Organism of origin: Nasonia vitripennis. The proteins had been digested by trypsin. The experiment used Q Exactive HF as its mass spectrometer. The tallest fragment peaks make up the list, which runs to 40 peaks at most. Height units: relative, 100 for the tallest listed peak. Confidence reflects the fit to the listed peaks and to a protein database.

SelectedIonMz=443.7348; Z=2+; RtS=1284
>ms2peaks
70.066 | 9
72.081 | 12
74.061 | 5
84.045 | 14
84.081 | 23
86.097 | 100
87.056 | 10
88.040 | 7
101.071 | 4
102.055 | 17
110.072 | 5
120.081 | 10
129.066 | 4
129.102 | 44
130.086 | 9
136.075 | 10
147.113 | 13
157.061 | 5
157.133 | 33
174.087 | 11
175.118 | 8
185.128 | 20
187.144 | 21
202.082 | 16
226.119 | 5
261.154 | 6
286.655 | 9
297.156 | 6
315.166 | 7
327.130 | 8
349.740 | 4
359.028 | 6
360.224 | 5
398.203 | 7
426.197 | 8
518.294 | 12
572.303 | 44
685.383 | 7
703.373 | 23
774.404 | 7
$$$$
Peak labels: {"147.113": "y1 +K", "360.224": "y3 +NV", "572.303": "y5 +PD", "286.655": "y5^2+", "685.383": "y6 +L", "202.082": "b2 +NS", "315.166": "b3 +L", "129.102": "y1-H2O", "130.086": "y1-NH3", "297.156": "b3-H2O", "87.056": "a1", "174.087": "a2", "327.130": "internal PDN", "426.197": "internal PDNV", "70.066": "imm P", "72.081": "imm V", "84.081": "imm K-NH3", "86.097": "imm L/I", "88.040": "imm D"}
Top hit: NSLPDNVK
Certainty: 99%
Modifications: none
Cleavages seen: 4 of 7
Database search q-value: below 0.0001
Precursor neutral mass: 885.455 Da
Order taken from the database: N1-S2, P4-D5, N6-V7